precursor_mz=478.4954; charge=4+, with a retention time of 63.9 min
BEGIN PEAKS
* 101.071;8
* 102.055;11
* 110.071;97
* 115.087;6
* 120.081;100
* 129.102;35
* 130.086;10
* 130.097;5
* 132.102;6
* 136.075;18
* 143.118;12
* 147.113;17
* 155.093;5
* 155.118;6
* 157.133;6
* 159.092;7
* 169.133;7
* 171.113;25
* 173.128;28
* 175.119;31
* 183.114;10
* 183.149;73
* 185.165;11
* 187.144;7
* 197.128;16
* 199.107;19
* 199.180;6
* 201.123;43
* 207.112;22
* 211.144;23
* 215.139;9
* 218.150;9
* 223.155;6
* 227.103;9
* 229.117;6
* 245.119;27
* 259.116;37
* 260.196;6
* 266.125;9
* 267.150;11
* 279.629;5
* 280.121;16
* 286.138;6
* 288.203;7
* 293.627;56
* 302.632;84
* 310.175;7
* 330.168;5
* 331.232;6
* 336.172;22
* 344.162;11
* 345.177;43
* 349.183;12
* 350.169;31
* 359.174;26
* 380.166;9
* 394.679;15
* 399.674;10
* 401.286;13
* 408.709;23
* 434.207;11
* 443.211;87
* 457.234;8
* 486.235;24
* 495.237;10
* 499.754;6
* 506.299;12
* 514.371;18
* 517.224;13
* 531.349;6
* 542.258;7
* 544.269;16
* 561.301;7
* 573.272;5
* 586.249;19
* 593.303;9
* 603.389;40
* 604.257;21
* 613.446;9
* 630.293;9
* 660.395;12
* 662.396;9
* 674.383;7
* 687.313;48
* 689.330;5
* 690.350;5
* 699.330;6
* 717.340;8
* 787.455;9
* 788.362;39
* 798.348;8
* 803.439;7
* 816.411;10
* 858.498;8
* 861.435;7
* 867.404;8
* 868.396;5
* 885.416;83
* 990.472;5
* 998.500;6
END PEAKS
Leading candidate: HQGGHSIVPLPTGGSHSSR (99%)
Chemical formula: C80H127N29O26
Theoretical neutral mass: 1909.9507 Da
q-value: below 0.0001
Protein: ADAM10 endopeptidase (kuz, Q94902)
Residues: 1021-1039
Protein's organism: Drosophila melanogaster
Annotated peaks: y1 at 175.119, y3 at 349.183, y4 at 486.235, y5 at 573.272, y6 at 630.293, y7 at 687.313, y7²⁺ at 344.162, y8 at 788.362, y9 at 885.416, y9²⁺ at 443.211, y10 at 998.500, y10²⁺ at 499.754, b2 at 266.125, b4 at 380.166, b5 at 517.224, b5²⁺ at 259.116, b6 at 604.257, b6²⁺ at 302.632, b7 at 717.340, b7²⁺ at 359.174, b8 at 816.411, b8²⁺ at 408.709, b9²⁺ at 457.234, y9-H2O at 867.404, y9-NH3 at 868.396, y9-H2O²⁺ at 434.207, b6-H2O at 586.249, b6-H2O²⁺ at 293.627, b7-H2O at 699.330, b7-H2O²⁺ at 350.169, VP-CO internal at 169.133, PT-CO internal at 171.113, SI-CO internal at 173.128, SI-H2O internal at 183.114, PL-CO internal at 183.149, VP internal at 197.128, PT internal at 199.107, SI internal at 201.123, PL internal at 211.144, imm Q at 101.071, imm H at 110.071

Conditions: The sample comes from Drosophila melanogaster. The enzyme used for digestion was trypsin. Precursors were fragmented using HCD; instrument: Q Exactive.